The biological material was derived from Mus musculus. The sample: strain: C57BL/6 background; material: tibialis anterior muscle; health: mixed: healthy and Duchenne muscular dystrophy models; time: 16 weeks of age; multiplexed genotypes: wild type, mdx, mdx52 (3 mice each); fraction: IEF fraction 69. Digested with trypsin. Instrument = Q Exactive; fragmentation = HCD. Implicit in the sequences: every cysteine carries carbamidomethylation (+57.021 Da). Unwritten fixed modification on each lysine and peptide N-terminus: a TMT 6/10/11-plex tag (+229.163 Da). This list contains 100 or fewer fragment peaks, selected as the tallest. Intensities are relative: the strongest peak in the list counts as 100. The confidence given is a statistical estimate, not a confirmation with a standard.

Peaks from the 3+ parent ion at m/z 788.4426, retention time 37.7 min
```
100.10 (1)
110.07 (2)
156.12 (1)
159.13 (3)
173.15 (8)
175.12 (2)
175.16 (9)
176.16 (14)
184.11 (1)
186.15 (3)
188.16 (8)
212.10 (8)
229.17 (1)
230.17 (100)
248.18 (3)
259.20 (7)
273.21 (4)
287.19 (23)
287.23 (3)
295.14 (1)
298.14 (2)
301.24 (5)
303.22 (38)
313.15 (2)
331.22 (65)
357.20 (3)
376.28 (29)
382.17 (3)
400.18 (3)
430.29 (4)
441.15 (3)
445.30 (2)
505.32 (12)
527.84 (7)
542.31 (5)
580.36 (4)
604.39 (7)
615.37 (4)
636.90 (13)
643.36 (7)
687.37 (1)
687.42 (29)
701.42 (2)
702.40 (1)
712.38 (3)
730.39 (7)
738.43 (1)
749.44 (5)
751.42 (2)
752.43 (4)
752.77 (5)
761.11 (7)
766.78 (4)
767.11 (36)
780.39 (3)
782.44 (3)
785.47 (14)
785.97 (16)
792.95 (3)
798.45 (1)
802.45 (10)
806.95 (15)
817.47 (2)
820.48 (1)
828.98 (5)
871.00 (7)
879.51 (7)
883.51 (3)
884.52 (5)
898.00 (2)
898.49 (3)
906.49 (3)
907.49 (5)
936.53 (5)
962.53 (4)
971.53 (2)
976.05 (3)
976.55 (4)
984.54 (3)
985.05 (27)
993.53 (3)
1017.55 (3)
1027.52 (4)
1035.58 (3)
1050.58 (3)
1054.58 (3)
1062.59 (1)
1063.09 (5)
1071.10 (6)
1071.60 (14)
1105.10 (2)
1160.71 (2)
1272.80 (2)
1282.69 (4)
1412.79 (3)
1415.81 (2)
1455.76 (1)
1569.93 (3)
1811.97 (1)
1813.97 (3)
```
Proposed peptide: TPNTSPAELKDM(+15.99)VEK (secure)
PTMs: oxidation on M12; Molecular formula: C94[13C]12H178N21[15N]3O33S; Calculated mass: 2362.3022 Da; Error: +1.6 ppm; Share of listed intensity explained: 58%; Cleavages seen: 11 of 14; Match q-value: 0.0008; From protein: Vitamin D-binding protein (Gc, P21614); Taxon: Mus musculus; Observed mass: 2362.306 Da; Order taken from the database: P2-N3, P6-A7, L9-K10
Annotation: 230.17 = intact tag | 331.22 = b1+ | 303.22 = a1+ | 767.11 = precursor-CH4SO+++ | 376.28 = y1+ | 687.42 = y4-CH4SO+ | 785.97 = y10-CH4SO++ iso1 | 806.95 = b11++ | 785.47 = y10-CH4SO++ | 505.32 = y2+ | 802.45 = y5-CH4SO+ | 730.39 = b5+ | 643.36 = b4+ | 604.39 = y3+ | 749.44 = b10++ | 542.31 = b3+ | 1027.52 = b8+ | 615.37 = a4+ | 712.38 = b5-H2O+ | 883.51 = internal-PAELKD | 782.44 = precursor-H2O+++ | 898.49 = b7+ | 1569.93 = y10-CH4SO+ | 400.18 = internal-PNTS | 298.14 = internal-PAE | 313.15 = internal-PNT | 751.42 = y4+ | 1272.80 = y7-CH4SO+ | 817.47 = y10++ | 295.14 = internal-PNT-H2O | 702.40 = a5+